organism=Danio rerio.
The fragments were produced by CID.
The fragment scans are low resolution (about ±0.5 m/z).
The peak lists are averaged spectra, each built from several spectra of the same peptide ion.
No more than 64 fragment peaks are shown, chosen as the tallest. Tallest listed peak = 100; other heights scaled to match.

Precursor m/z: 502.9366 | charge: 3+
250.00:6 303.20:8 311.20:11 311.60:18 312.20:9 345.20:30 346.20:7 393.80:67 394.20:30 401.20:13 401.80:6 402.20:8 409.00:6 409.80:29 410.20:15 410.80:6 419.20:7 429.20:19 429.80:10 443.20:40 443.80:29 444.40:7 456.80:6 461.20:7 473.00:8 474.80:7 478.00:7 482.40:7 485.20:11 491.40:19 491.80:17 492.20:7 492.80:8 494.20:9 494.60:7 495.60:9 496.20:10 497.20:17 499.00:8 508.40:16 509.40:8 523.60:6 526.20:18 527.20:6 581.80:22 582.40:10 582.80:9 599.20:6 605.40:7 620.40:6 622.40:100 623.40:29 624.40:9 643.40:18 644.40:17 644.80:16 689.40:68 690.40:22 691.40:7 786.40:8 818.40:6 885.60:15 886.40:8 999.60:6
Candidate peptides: {"LPTDVYPVNYGLR": "99%"}
Modified residues: none
Theoretical neutral mass: 1505.7878 Da
Explained intensity: 52%
Cleavages seen: 6 of 12
Order taken from the database: L1-V5, G11-R13
Matched peaks: 345.20 = y3, 393.80 = b7++, 409.80 = y7++, 443.20 = b8++, 497.20 = parent-H2O+++, 508.40 = y4, 526.20 = b5, 527.20 = b5 isotope, 581.80 = b10++, 605.40 = y5-NH3, 622.40 = y5, 623.40 = y5 isotope, 689.40 = b6, 690.40 = b6 isotope, 786.40 = b7, 818.40 = y7, 885.60 = b8, 886.40 = b8 isotope, 999.60 = b9